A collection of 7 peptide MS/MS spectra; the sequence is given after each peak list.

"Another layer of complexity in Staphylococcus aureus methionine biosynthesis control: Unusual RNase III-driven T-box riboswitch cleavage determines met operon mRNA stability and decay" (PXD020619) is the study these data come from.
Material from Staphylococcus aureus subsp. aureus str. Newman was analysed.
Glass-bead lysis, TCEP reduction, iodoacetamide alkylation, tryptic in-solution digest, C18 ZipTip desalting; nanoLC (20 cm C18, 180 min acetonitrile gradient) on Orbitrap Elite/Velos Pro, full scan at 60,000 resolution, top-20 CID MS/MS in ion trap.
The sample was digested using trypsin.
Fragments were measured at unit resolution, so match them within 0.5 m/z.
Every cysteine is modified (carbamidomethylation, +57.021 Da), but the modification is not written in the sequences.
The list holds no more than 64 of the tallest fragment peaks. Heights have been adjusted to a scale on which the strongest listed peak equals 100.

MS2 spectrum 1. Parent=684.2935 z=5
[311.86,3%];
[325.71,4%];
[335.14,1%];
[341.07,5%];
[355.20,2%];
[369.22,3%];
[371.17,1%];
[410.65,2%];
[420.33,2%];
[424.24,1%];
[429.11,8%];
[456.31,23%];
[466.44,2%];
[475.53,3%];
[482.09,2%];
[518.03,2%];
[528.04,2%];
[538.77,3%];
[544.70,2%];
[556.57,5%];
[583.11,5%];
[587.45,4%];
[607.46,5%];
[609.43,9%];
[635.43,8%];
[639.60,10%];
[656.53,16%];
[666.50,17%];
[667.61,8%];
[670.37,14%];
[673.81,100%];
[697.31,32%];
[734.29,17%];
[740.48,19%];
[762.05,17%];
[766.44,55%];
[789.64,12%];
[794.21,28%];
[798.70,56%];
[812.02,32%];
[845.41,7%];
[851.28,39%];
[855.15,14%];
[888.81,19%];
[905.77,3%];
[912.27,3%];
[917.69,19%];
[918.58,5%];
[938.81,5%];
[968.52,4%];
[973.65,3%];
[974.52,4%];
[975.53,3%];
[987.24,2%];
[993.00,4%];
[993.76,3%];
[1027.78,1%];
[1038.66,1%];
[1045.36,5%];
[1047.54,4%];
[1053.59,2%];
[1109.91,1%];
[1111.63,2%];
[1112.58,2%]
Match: QVESSHSTESQEPSHQDSTPQHEEEYYNK
Match confidence: 0.90
What each peak is: b8 2+ (429.11), y4 (587.45), y17 3+ (697.31), y20 3+ (812.02), y6 (845.41), y22 3+ (888.81), y23 3+ (917.69), y7 (974.52), y7 13C (975.53)

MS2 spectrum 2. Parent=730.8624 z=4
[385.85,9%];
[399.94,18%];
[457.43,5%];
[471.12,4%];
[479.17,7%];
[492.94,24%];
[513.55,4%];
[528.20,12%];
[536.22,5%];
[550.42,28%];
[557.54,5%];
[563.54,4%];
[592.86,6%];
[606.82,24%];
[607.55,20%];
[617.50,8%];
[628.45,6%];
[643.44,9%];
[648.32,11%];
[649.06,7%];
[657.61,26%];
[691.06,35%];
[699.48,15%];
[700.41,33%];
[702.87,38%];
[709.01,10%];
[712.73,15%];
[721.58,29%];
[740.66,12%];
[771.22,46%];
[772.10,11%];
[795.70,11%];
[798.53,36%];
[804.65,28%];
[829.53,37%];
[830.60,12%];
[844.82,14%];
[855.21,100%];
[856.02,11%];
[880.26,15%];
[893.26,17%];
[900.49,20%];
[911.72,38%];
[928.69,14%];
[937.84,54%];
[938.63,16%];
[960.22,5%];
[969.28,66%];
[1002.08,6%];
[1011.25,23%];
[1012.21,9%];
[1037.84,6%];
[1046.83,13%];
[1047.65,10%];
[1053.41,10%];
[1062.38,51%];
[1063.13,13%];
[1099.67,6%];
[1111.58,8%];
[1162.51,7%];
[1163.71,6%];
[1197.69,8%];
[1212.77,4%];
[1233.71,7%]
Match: VKREDAVWDLTQVFADFAEGDFHPK
Match confidence: 0.99
What each peak is: b7 2+ (399.94), b8 2+ (492.94), b4 (513.55), y4 (528.20), b9 2+ (550.42), b14 3+ (563.54), b10 2+ (606.82), y11 2+ (617.50), b5 (628.45), y5 (643.44), b11 2+ (657.61), y12 2+ (691.06), b6 (699.48), y6 (700.41), b12 2+ (721.58), y13 2+ (740.66), b13 2+ (771.22), b7 (798.53), y14 2+ (804.65), y7 (829.53), y7 13C (830.60), b14 2+ (844.82), y15 2+ (855.21), b15 2+ (880.26), y8 (900.49), y16 2+ (911.72), b16-H2O 2+ (928.69), b16 2+ (937.84), y17-H2O 2+ (960.22), y17 2+ (969.28), b17-H2O 2+ (1002.08), b17 2+ (1011.25), b18 2+ (1046.83), y18 2+ (1062.38), b9 (1099.67), y10 (1162.51), y10 13C (1163.71), b10 (1212.77), y11 (1233.71)

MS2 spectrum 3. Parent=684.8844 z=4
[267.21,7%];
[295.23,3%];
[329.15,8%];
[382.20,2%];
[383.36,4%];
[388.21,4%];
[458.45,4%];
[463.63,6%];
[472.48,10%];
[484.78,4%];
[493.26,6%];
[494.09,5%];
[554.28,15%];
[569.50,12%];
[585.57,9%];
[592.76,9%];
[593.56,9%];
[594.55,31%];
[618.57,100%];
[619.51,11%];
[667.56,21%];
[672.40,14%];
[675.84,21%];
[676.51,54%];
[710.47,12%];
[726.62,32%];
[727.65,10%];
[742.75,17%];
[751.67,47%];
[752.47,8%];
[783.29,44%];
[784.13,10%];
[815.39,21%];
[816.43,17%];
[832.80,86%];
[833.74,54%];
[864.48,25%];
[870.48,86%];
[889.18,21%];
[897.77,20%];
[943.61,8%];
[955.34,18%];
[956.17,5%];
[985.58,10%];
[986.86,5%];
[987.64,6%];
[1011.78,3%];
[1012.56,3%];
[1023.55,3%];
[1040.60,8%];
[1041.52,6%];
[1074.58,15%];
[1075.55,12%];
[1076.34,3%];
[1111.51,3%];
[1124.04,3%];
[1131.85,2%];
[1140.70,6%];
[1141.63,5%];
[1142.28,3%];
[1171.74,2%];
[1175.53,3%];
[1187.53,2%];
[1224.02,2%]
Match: KISKEELDQTLTDLHKENLLLQK
Match confidence: 0.99
What each peak is: b3 (329.15), y3 (388.21), b8 2+ (472.48), y8 2+ (493.26), y10 2+ (618.57), y11 2+ (675.84), y6-H2O (710.47), y12 2+ (726.62), b13 2+ (751.67), y13 2+ (783.29), y21 3+ (832.80), b22 3+ or y22-H2O 3+ (864.48), y22 3+ (870.48), y15 2+ (897.77), b8 (943.61), y16 2+ (955.34), y8 (985.58), y17 2+ (1011.78), y19 2+ (1140.70)

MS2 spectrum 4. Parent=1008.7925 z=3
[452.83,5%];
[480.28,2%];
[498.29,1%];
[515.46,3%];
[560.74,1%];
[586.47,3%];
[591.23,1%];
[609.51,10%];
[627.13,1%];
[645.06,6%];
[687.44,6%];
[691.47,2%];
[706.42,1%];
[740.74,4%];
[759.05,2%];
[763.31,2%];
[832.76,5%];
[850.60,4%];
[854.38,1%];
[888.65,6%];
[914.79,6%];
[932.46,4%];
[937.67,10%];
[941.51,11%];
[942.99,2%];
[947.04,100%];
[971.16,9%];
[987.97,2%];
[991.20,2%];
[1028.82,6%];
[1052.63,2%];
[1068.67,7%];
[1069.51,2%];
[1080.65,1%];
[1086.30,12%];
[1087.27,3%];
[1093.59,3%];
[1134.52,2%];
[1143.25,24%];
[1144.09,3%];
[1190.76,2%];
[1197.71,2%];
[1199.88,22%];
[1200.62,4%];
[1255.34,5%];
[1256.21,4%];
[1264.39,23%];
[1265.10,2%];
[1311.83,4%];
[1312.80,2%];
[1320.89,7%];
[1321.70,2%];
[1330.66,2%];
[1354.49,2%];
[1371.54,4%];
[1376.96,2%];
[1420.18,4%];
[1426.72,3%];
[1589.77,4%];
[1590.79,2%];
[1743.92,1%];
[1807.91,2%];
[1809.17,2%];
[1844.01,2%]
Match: GEPTLELNDDGGYFDLAPTDLGENCRR
Match confidence: 0.99
What each peak is: y7 2+ (452.83), b5-H2O (480.28), b5 (498.29), y10 2+ (609.51), y11 2+ (645.06), y13 2+ (759.05), y14 2+ (832.76), b8 (854.38), a9 (941.51), y25 3+ (947.04), y17 2+ (971.16), y18 2+ (1028.82), y19 2+ (1086.30), y20 2+ (1143.25), y21 2+ (1199.88), y10-NH3 (1200.62), y22 2+ (1264.39), y23 2+ (1320.89)

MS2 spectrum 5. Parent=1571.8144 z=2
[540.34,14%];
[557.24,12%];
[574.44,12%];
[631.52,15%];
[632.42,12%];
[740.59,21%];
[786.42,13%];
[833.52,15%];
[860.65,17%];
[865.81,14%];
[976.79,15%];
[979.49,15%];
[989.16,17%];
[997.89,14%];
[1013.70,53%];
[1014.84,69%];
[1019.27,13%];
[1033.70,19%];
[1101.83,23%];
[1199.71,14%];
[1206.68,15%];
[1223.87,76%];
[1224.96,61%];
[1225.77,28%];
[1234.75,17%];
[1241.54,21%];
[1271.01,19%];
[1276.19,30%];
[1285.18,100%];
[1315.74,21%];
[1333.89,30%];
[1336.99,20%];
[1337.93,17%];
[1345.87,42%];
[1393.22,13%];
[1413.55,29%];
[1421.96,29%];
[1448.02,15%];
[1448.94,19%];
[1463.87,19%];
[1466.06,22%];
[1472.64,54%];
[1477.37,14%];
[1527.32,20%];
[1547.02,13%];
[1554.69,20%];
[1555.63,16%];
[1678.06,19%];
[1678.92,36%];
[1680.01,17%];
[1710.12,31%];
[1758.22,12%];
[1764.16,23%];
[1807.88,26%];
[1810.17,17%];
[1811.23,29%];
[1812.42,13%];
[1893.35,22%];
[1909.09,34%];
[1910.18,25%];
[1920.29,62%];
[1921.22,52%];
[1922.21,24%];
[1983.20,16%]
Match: SLTGGCPMGPYIVTKDELPLPENVNIVTK
Match confidence: 0.90
What each peak is: y5 (574.44), b8-H2O (786.42), a9 (833.52), y9 (1013.70), a12 (1206.68), y11 (1223.87), y11 13C (1224.96), b12 (1234.75), b24 2+ (1285.18), b13-H2O (1315.74), b13 (1333.89), y12 (1336.99), y12 13C (1337.93), y25 2+ (1393.22), y13-H2O (1448.02), y13 (1466.06), b16 (1678.06), y16 (1810.17), y17 (1909.09), y17 13C (1910.18), b18 (1920.29), b18 13C (1921.22)

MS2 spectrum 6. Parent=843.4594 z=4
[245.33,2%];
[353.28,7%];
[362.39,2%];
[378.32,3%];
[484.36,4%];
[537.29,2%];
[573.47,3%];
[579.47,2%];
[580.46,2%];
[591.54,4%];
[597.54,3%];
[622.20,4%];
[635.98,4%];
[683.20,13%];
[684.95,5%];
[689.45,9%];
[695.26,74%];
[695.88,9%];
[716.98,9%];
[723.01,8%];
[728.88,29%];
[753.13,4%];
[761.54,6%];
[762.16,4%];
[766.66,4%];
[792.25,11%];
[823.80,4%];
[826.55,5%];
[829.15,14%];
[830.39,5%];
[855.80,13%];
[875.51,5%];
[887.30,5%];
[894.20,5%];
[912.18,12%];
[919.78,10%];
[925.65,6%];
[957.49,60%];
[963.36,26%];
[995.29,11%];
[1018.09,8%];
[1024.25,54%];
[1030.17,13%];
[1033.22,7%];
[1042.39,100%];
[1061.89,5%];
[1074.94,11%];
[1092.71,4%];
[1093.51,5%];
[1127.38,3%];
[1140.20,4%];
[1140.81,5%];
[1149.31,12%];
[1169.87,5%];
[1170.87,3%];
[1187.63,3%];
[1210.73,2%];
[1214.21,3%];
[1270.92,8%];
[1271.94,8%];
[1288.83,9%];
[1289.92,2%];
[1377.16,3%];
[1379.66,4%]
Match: GLLSIIDNTFLTPYLSTPLAEGADIVLHSATK
Match confidence: 0.90
What each peak is: b4-H2O (353.28), y7 2+ (378.32), b5 (484.36), b6-H2O (579.47), b6 (597.54), y20 3+ (695.26), y21 3+ (728.88), y15 2+ (761.54), b8 (826.55), y17 2+ (855.80), y18 2+ (912.18), y27-H2O 3+ (957.49), y27 3+ (963.36), y29-H2O 3+ or y29-NH3 3+ (1024.25), y29 3+ (1030.17), y20 2+ (1042.39), y21 2+ (1092.71), y11-H2O (1093.51), y22 2+ (1149.31), b11 (1187.63), b12 (1288.83), b12 13C (1289.92)

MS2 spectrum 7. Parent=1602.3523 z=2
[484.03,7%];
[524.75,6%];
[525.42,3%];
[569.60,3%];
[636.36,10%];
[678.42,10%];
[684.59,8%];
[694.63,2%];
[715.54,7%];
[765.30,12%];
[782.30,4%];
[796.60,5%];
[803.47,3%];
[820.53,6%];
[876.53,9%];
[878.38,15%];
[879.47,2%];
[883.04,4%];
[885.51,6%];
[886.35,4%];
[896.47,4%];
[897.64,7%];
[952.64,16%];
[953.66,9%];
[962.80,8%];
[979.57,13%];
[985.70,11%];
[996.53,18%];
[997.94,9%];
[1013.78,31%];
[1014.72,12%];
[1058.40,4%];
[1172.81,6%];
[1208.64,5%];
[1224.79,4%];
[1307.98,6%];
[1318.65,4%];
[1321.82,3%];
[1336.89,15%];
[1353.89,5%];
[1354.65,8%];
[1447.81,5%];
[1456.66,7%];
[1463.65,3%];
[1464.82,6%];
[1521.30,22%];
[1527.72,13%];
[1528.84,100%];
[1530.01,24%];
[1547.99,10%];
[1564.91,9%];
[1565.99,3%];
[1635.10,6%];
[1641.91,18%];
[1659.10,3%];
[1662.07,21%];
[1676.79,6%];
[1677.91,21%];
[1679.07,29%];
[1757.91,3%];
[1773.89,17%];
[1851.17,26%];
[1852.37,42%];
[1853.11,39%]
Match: ITQGTEGLNVPNEPIIPFIIGDGIGPDIWK
Match confidence: 0.90
What each peak is: y6 (715.54), b8-H2O (782.30), y8 (885.51), b9-H2O (896.47), b9-NH3 (897.64), a10 (985.70), b10-NH3 (996.53), b10 (1013.78), b10 13C (1014.72), b12 (1224.79), b13-NH3 (1336.89), b13 (1353.89), y14 (1527.72), b16-H2O (1659.10), b16 (1676.79), b17 (1773.89), y17 (1851.17)